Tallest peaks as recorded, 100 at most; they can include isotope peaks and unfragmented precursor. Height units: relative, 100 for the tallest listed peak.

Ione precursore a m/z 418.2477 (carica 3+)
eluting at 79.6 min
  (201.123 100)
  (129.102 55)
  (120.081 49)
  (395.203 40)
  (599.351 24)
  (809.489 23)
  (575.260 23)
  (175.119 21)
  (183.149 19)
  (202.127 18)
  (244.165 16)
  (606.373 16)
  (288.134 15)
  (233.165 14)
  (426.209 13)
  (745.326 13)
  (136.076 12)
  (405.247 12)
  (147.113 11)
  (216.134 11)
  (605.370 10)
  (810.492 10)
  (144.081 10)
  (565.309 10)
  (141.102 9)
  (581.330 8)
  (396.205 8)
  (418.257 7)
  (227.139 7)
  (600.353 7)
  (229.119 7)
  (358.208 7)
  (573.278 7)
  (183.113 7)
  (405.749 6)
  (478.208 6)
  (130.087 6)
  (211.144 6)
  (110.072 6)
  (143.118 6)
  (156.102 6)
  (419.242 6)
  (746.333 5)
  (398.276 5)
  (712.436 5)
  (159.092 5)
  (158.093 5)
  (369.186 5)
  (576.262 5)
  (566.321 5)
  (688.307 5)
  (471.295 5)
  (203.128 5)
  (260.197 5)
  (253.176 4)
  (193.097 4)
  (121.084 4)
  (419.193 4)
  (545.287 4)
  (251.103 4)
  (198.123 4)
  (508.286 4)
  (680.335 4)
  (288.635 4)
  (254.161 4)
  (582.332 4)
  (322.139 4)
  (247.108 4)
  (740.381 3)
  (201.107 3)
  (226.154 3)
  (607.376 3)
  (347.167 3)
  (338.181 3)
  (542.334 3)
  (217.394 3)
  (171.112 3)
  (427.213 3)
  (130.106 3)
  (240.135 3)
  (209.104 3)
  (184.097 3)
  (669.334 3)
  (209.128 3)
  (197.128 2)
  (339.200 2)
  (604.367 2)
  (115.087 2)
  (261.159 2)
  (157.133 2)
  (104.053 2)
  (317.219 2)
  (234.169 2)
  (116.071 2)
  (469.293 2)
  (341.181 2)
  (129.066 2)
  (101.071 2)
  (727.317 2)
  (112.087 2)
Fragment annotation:
- y1-18, 129.102
- y1-17, 130.087
- y1-18 M+1, 130.106
- y1, 147.113
- a2, 201.123
- a2 M+1, 202.127
- a2 M+2, 203.128
- y2-18, 226.154
- y2-17, 227.139
- b2, 229.119
- y2, 244.165
- y3-17, 341.181
- y3, 358.208
- y8(2+), 405.247
- y8(2+) M+1, 405.749
- y9(2+), 469.293
- y4, 471.295
- y5, 542.334
- y6, 599.351
- y6 M+1, 600.353
- y7, 712.436
- y8, 809.489
- y8 M+1, 810.492
Interpretation: DLSKPIGALNPK
Confidence: almost certain
Next best: -
Elemental formula: C56H97N15O17
Calculated monoisotopic mass: 1251.7187 Da
Explained intensity: 39%
Bonds covered: 10 of 11
Neutral mass: 1251.721 Da
Residues the ladder does not order: D1-L2
Likely interfering peptide: RPDGFDGLGYR, 3+, precursor 418.21. Ions: y1 175.119, b2 254.161, y2 338.181, b3 369.186, y3 395.203, b4 426.209, y4 508.286, y5 565.309, b5 573.278, y6 680.335, b6 688.307, b7 745.326

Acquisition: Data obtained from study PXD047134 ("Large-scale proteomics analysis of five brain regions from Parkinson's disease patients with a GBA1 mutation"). Species sampled: Homo sapiens. Conditions of this sample: material: brain tissue; clinical group: idiopathic Parkinson's disease. Enzyme: trypsin. The measurements used Q Exactive HF as the mass spectrometer and HCD for fragmentation.